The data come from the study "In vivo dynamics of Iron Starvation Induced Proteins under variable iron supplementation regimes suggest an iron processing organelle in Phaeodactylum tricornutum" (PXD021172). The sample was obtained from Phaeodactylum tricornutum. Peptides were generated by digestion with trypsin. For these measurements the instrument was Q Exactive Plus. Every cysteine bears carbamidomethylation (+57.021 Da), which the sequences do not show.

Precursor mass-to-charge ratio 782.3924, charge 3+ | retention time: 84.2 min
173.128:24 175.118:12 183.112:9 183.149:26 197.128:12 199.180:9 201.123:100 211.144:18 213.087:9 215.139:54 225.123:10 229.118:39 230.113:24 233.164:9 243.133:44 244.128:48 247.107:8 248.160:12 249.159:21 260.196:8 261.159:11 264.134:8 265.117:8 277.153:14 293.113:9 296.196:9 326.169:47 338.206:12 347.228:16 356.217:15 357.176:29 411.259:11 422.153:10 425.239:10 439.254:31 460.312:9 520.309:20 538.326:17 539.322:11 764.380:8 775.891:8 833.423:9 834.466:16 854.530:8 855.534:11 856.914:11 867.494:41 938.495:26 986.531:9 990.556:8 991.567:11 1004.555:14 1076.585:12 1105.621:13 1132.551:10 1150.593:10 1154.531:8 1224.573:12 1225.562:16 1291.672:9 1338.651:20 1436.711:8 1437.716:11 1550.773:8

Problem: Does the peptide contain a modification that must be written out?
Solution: Nope.

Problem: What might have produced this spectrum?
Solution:
- DLQYLYEEWTHPYFISIK: 90%

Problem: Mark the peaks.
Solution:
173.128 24 unassigned
175.118 12 unassigned
183.112 9 unassigned
183.149 26 unassigned
197.128 12 unassigned
199.180 9 unassigned
201.123 100 a2+
211.144 18 unassigned
213.087 9 unassigned
215.139 54 unassigned
225.123 10 unassigned
229.118 39 b2+
230.113 24 unassigned
233.164 9 unassigned
243.133 44 unassigned
244.128 48 unassigned
247.107 8 unassigned
248.160 12 unassigned
249.159 21 unassigned
260.196 8 y2+
261.159 11 unassigned
264.134 8 unassigned
265.117 8 unassigned
277.153 14 unassigned
293.113 9 unassigned
296.196 9 unassigned
326.169 47 unassigned
338.206 12 unassigned
347.228 16 y3+
356.217 15 unassigned
357.176 29 b3+
411.259 11 unassigned
422.153 10 YEE internal
425.239 10 unassigned
439.254 31 unassigned
460.312 9 y4+
520.309 20 unassigned
538.326 17 unassigned
539.322 11 unassigned
764.380 8 unassigned
775.891 8 unassigned
833.423 9 unassigned
834.466 16 unassigned
854.530 8 unassigned
855.534 11 unassigned
856.914 11 y13++
867.494 41 y7+
938.495 26 unassigned
986.531 9 unassigned
990.556 8 unassigned
991.567 11 unassigned
1004.555 14 y8+
1076.585 12 unassigned
1105.621 13 unassigned
1132.551 10 unassigned
1150.593 10 unassigned
1154.531 8 unassigned
1224.573 12 unassigned
1225.562 16 unassigned
1291.672 9 y10+
1338.651 20 unassigned
1436.711 8 unassigned
1437.716 11 unassigned
1550.773 8 unassigned